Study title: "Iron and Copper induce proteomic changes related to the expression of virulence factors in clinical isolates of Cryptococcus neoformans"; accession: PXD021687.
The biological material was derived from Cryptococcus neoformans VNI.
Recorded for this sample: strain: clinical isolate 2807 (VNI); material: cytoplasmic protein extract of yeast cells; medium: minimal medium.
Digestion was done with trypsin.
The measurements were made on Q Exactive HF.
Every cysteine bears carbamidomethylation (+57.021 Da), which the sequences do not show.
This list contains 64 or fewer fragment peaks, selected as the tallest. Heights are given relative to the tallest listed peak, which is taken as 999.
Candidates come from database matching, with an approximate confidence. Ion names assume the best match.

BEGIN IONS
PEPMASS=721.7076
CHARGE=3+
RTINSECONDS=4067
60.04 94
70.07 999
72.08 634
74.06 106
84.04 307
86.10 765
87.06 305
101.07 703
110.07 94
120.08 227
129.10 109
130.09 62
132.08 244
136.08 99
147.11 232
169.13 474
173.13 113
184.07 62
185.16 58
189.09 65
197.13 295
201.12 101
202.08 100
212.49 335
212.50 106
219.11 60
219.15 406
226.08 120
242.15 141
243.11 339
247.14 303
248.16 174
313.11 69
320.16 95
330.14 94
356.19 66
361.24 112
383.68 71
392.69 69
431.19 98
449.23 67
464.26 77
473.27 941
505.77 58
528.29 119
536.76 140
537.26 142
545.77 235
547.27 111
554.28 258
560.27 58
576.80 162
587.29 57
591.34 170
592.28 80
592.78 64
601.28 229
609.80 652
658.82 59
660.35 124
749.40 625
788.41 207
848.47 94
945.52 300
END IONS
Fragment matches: 147.11: y1 | 74.06: y1 2+ | 248.16: y2 | 361.24: y3 | 591.34: y5 | 749.40: y7 | 848.47: y8 | 945.52: y9 | 473.27: y9 2+ | 247.14: b2 | 547.27: b4 | 660.35: b5 | 788.41: b6 | 545.77: b9 2+ | 609.80: b10 2+ | 129.10: y1-H2O | 130.09: y1-NH3 | 464.26: y9-H2O 2+ | 528.29: y10-H2O 2+ | 536.76: b9-H2O 2+ | 601.28: b10-NH3 2+ | 219.15: a2 | 169.13: internal-PV-CO | 184.07: internal-SN-H2O | 189.09: internal-TS | 197.13: internal-PV | 202.08: internal-SN | 242.15: internal-LQ | 243.11: internal-NQ | 330.14: internal-SNQ | 431.19: internal-QTSN | 60.04: imm(S) | 70.07: imm(P) | 72.08: imm(V) | 84.04: imm(E-H2O) | 86.10: imm(L/I) | 87.06: imm(N) | 101.07: imm(Q) | 110.07: imm(H) | 120.08: imm(F) | 136.08: imm(Y) | 537.26: b9-H2O 2+ iso1
Top hit: VFYHLQTSNQPVGTTELTK 99%
Monoisotopic mass: 2162.1008 Da | Bond coverage: 12 of 18 | Taxon: Cryptococcus neoformans | Observed mass: 2162.101 Da